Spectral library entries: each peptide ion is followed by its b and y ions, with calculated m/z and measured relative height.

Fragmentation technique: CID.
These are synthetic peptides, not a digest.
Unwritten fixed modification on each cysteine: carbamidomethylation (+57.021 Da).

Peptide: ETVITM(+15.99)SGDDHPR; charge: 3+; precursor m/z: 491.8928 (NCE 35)
516.214=1.000 <y9++>;
572.756=0.200 <y10++>;
465.690=0.155 <y8++>;
392.173=0.094 <y7++>;
622.290=0.058 <y11++>;
409.231=0.015 <y3>;
348.657=0.011 <y6++>;
231.098=0.007 <b2>;
272.172=0.005 <y2>;
783.338=0.004 <y7>;
330.166=0.004 <b3>;
650.280=0.004 <b12++>;
443.250=0.003 <b4>;
262.632=0.003 <y4++>;
544.298=0.002 <b5>;
175.119=0.002 <y1>;
601.753=0.002 <b11++>;
639.284=0.002 <y5>;
691.333=0.002 <b6>;
320.146=0.002 <y5++>;
205.119=0.001 <y3++>;
696.306=0.001 <y6>;
835.387=0.001 <b8>;
524.258=0.001 <y4>;
778.365=0.001 <b7>;
1065.440=0.001 <b10>;
950.414=0.001 <b9>

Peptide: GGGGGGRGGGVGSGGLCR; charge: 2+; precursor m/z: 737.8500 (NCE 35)
976.463=1.000 <y11>;
706.330=0.758 <y7>;
1140.550=0.343 <b16>;
499.237=0.267 <b7>;
919.441=0.245 <y10>;
769.370=0.226 <b11>;
862.420=0.206 <y9>;
1300.581=0.204 <b17>;
562.277=0.203 <y5>;
680.829=0.172 <y16++>;
1027.466=0.159 <b15>;
649.309=0.157 <y6>;
826.391=0.141 <b12>;
670.302=0.129 <b10>;
913.423=0.126 <b13>;
805.398=0.122 <y8>;
970.445=0.119 <b14>;
505.255=0.113 <y4>;
613.280=0.102 <b9>;
709.339=0.094 <y17++>;
556.259=0.079 <b8>;
652.318=0.077 <y15++>;
623.807=0.069 <y14++>;
335.150=0.057 <y2>;
595.296=0.054 <y13++>;
457.215=0.049 <b13++>;
448.234=0.042 <y3>;
514.237=0.041 <b15++>;
566.786=0.030 <y12++>;
286.115=0.027 <b5>;
385.189=0.021 <b11++>;
343.136=0.014 <b6>;
229.093=0.012 <b4>;
460.224=0.008 <y10++>;
307.144=0.005 <b9++>;
1303.628=0.005 <y15>;
1246.607=0.004 <y14>;
1360.650=0.001 <y16>

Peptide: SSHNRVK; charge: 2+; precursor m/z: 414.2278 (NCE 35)
327.196=1.000 <y5++>;
516.325=0.302 <y4>;
681.343=0.202 <b6>;
402.282=0.186 <y3>;
370.712=0.163 <y6++>;
341.175=0.123 <b6++>;
653.384=0.113 <y5>;
147.113=0.079 <y1>;
291.641=0.063 <b5++>;
582.274=0.061 <b5>;
312.130=0.053 <b3>;
175.071=0.043 <b2>;
246.181=0.040 <y2>;
426.173=0.022 <b4>;
213.590=0.011 <b4++>;
740.416=0.002 <y6>

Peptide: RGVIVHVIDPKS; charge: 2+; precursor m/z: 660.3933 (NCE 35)
989.589=1.000 <b9>;
331.198=0.294 <y3>;
607.872=0.191 <b11++>;
874.562=0.094 <b8>;
761.478=0.051 <b7>;
495.298=0.050 <b9++>;
313.198=0.049 <b3>;
525.351=0.033 <b5>;
559.309=0.026 <y5>;
543.825=0.025 <b10++>;
795.436=0.019 <y7>;
446.225=0.015 <y4>;
381.243=0.015 <b7++>;
426.282=0.012 <b4>;
234.145=0.011 <y2>;
1086.642=0.008 <b10>;
398.222=0.008 <y7++>;
894.504=0.007 <y8>;
1163.678=0.004 <y11>;
582.343=0.003 <y11++>;
504.298=0.003 <y9++>;
214.130=0.002 <b2>;
662.410=0.002 <b6>;
1007.588=0.001 <y9>;
1106.657=0.001 <y10>

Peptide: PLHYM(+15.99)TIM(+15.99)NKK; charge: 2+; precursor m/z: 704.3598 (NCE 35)
599.291=1.000 <y9++>;
567.260=0.652 <b9++>;
631.307=0.485 <b10++>;
655.833=0.330 <y10++>;
1060.517=0.240 <y8>;
658.302=0.221 <b5>;
897.453=0.175 <y7>;
649.370=0.162 <y5>;
872.433=0.138 <b7>;
536.286=0.123 <y4>;
530.762=0.116 <y8++>;
1261.607=0.113 <b10>;
348.203=0.110 <b3>;
1133.512=0.098 <b9>;
1019.469=0.096 <b8>;
1197.575=0.096 <y9>;
511.266=0.077 <b4>;
750.418=0.066 <y6>;
510.238=0.038 <b8++>;
389.251=0.037 <y3>;
759.349=0.027 <b6>;
275.208=0.024 <y2>;
449.230=0.020 <y7++>;
325.189=0.012 <y5++>;
380.178=0.011 <b6++>

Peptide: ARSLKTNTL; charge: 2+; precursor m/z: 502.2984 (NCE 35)
428.262=1.000 <b4>;
556.357=0.578 <b5>;
436.751=0.211 <b8++>;
386.227=0.172 <b7++>;
771.447=0.167 <b7>;
657.404=0.121 <b6>;
329.206=0.106 <b6++>;
233.150=0.086 <y2>;
776.451=0.073 <y7>;
228.146=0.059 <b2>;
576.335=0.054 <y5>;
315.178=0.050 <b3>;
448.240=0.043 <y4>;
347.193=0.032 <y3>;
466.780=0.022 <y8++>;
689.419=0.018 <y6>;
388.729=0.016 <y7++>;
872.495=0.007 <b8>;
278.682=0.006 <b5++>;
345.213=0.002 <y6++>;
214.634=0.001 <b4++>;
932.552=0.001 <y8>

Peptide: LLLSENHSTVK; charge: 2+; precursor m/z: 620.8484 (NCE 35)
507.764=1.000 <y9++>;
901.437=0.472 <y8>;
1014.521=0.388 <y9>;
564.306=0.222 <y10++>;
227.175=0.160 <b2>;
685.363=0.144 <y6>;
814.405=0.125 <y7>;
434.261=0.101 <y4>;
1094.584=0.094 <b10>;
571.320=0.073 <y5>;
807.436=0.067 <b7>;
451.222=0.064 <y8++>;
894.468=0.048 <b8>;
340.259=0.044 <b3>;
556.334=0.037 <b5>;
995.516=0.033 <b9>;
347.229=0.023 <y3>;
427.292=0.020 <b4>;
246.181=0.020 <y2>;
670.377=0.014 <b6>;
547.796=0.009 <b10++>;
498.261=0.009 <b9++>;
1127.605=0.007 <y10>;
404.222=0.004 <b7++>;
286.164=0.004 <y5++>;
343.185=0.004 <y6++>

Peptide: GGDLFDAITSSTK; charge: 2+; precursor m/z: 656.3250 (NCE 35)
822.420=1.000 <y8>;
969.489=0.883 <y9>;
523.272=0.725 <y5>;
789.378=0.477 <b8>;
490.230=0.390 <b5>;
636.356=0.385 <y6>;
707.393=0.370 <y7>;
422.225=0.269 <y4>;
1165.537=0.262 <b12>;
890.425=0.232 <b9>;
605.257=0.207 <b6>;
676.294=0.177 <b7>;
343.161=0.176 <b4>;
599.304=0.171 <y11++>;
335.193=0.129 <y3>;
977.457=0.113 <b10>;
541.790=0.066 <y10++>;
1082.573=0.060 <y10>;
230.077=0.055 <b3>;
1064.490=0.048 <b11>;
248.160=0.045 <y2>;
1197.600=0.025 <y11>;
627.814=0.021 <y12++>;
485.248=0.009 <y9++>;
354.200=0.001 <y7++>;
1254.621=0.001 <y12>

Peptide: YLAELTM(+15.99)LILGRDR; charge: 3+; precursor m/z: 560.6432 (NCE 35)
702.387=1.000 <y12++>;
277.155=0.067 <b2>;
602.348=0.067 <y10++>;
666.869=0.061 <y11++>;
758.929=0.055 <y13++>;
545.805=0.036 <y9++>;
348.192=0.012 <b3>;
590.318=0.009 <b5>;
477.234=0.009 <b4>;
495.282=0.009 <y8++>;
753.405=0.006 <b13++>;
308.680=0.005 <y5++>;
175.119=0.005 <y1>;
421.764=0.003 <y7++>;
503.268=0.003 <y4>;
365.222=0.002 <y6++>;
252.138=0.002 <y4++>;
446.247=0.002 <y3>;
691.366=0.002 <b6>;
616.353=0.002 <y5>;
695.892=0.002 <b12++>;
290.146=0.001 <y2>;
989.556=0.001 <y8>;
1064.570=0.001 <b9>;
729.437=0.001 <y6>;
951.486=0.001 <b8>;
1177.654=0.001 <b10>;
842.521=0.001 <y7>;
838.401=0.001 <b7>

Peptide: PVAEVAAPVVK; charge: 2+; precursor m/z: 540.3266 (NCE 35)
883.525=1.000 <y9>;
584.377=0.671 <y6>;
683.445=0.420 <y7>;
496.277=0.344 <b5>;
397.208=0.309 <b4>;
812.488=0.273 <y8>;
513.340=0.267 <y5>;
442.266=0.252 <y9++>;
442.302=0.252 <y4>;
197.128=0.225 <b2>;
268.166=0.151 <b3>;
567.314=0.148 <b6>;
638.351=0.135 <b7>;
933.540=0.059 <b10>;
982.593=0.052 <y10>;
834.472=0.046 <b9>;
246.181=0.023 <y2>;
491.800=0.008 <y10++>;
735.404=0.006 <b8>;
345.250=0.003 <y3>;
342.226=0.003 <y7++>

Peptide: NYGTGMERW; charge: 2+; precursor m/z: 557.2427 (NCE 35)
836.372=1.000 <y7>;
678.303=0.397 <y5>;
278.114=0.336 <b2>;
500.221=0.189 <y8++>;
779.350=0.187 <y6>;
436.183=0.160 <b4>;
909.388=0.141 <b8>;
490.241=0.128 <y3>;
335.135=0.083 <b3>;
621.281=0.074 <y4>;
205.097=0.072 <y1>;
361.198=0.063 <y2>;
455.198=0.058 <b8++>;
493.204=0.031 <b5>;
624.245=0.025 <b6>;
390.179=0.025 <y6++>;
753.287=0.017 <b7>;
999.435=0.005 <y8>;
311.144=0.002 <y4++>;
339.655=0.002 <y5++>